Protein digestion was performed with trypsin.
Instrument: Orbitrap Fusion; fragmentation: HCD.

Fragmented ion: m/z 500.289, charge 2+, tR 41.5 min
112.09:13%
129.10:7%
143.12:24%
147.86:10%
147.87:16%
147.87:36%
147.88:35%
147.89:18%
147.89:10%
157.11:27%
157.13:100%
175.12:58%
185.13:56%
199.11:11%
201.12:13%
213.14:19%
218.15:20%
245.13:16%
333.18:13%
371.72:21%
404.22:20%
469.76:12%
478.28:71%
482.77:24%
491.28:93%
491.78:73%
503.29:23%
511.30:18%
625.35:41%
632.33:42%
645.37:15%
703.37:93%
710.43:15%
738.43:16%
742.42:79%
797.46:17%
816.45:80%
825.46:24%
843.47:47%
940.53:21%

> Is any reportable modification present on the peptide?
The answer is no.

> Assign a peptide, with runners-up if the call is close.
RTPGVNISR (secure)

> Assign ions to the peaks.
112.09 (immonium R-NH3) | 157.11 (y1-H2O) | 175.12 (y1) | 245.13 (y2-NH3) | 371.72 (y7(2+)) | 491.28 (prec-H2O(2+)) | 491.78 (prec-NH3(2+)) | 511.30 (b5) | 625.35 (b6) | 645.37 (y6) | 710.43 (a7) | 738.43 (b7) | 742.42 (y7) | 797.46 (a8) | 825.46 (b8) | 843.47 (y8)
Another precursor seems to contribute: AIIAEVADAK, charge 2, m/z 500.79; its peaks: 185.13 (b2) | 218.15 (y2) | 333.18 (y3) | 404.22 (y4) | 503.29 (y5) | 632.33 (y6) | 703.37 (y7) | 816.45 (y8)